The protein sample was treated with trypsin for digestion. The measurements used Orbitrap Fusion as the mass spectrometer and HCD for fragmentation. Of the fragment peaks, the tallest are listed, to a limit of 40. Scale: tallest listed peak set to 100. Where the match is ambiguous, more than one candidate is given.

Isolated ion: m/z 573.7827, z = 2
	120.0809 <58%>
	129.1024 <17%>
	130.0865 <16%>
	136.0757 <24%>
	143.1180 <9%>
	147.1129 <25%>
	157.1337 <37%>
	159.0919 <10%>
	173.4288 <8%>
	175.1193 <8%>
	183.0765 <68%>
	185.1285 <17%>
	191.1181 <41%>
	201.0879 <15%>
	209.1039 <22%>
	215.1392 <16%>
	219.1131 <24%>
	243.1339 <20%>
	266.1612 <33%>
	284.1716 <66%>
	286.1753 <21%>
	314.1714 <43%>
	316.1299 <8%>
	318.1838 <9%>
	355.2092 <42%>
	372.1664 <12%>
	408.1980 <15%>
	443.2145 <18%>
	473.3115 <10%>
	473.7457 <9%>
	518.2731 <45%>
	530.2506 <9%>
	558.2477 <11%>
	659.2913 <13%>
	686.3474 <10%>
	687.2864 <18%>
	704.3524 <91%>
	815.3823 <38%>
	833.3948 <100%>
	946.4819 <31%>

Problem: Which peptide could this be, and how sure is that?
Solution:
1. [+42.0106]-SALEWYAHK (very high)

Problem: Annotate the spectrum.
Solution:
m/z 129.1024: y1-H2O
m/z 130.0865: y1-NH3
m/z 136.0757: imm. Y
m/z 147.1129: y1
m/z 157.1337: int(AL-CO)
m/z 159.0919: imm. W
m/z 183.0765: b2-H2O
m/z 185.1285: int(AL)
m/z 201.0879: b2
m/z 209.1039: int(AH)
m/z 215.1392: int(LE-CO)
m/z 243.1339: int(LE)
m/z 266.1612: y2-H2O
m/z 284.1716: y2
m/z 286.1753: a3
m/z 314.1714: b3
m/z 316.1299: int(EW)
m/z 355.2092: y3
m/z 372.1664: int(YAH)
m/z 408.1980: y6-H2O 2+
m/z 443.2145: b4
m/z 473.7457: y7 2+
m/z 518.2731: y4
m/z 558.2477: int(WYAH)
m/z 704.3524: y5
m/z 815.3823: y6-H2O
m/z 833.3948: y6
m/z 946.4819: y7

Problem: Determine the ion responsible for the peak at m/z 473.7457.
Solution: m/z 473.7457 is labelled y7 2+, which refers to the last 7 residues (LEWYAHK), charge 2+.

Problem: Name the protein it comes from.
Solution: Acyl-coenzyme A thioesterase MBLAC2 (MBLAC2, Q68D91), residues 2 to 10.

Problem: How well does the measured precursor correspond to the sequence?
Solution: The theoretical value, m/z 573.7826, yields a relative error of +0.3 ppm.

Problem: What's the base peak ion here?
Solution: The ion at m/z 833.3948 is y6, corresponding to the last 6 residues (EWYAHK), charge 1+.